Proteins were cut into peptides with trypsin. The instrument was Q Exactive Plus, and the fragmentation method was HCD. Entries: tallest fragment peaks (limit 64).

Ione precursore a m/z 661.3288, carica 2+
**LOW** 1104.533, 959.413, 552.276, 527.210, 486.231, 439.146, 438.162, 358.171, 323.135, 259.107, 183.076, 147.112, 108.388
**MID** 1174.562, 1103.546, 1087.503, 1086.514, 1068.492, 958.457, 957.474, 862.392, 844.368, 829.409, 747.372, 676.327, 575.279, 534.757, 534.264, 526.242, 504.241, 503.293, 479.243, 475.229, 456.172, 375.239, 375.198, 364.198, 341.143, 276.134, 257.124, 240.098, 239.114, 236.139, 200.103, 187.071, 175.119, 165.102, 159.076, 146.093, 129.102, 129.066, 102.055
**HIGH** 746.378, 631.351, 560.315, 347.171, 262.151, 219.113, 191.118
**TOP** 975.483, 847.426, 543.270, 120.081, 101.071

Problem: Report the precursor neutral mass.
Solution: The calculation (m/z − 1.00728) × 2 returns 1320.643 Da.

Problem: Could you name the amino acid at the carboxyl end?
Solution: The residue is arginine (R).

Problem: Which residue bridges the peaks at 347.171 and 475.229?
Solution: The step is 128.058; glutamine (Q) has residue mass 128.059 and matches it.

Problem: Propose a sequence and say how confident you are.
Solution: FAQQTDAGQLSR - secure

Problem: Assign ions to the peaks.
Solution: imm(Q) 101.071; imm(F) 120.081; int(AG) 129.066; int(DA-CO) 159.076; y1 175.119; int(DA) 187.071; a2 191.118; int(AQ) 200.103; b2 219.113; int(QQ) 257.124; y2 262.151; b3 347.171; int(QQT) 358.171; y3 375.239; b4 475.229; y9-H2O 2+ 479.243; y4 503.293; y10-H2O 2+ 543.270; y10 2+ 552.276; y5 560.315; y6 631.351; y7 746.378; y8-H2O 829.409; y8 847.426; y9-H2O 957.474; y9-NH3 958.457; y9 975.483; y10-NH3 1086.514; y10 1103.546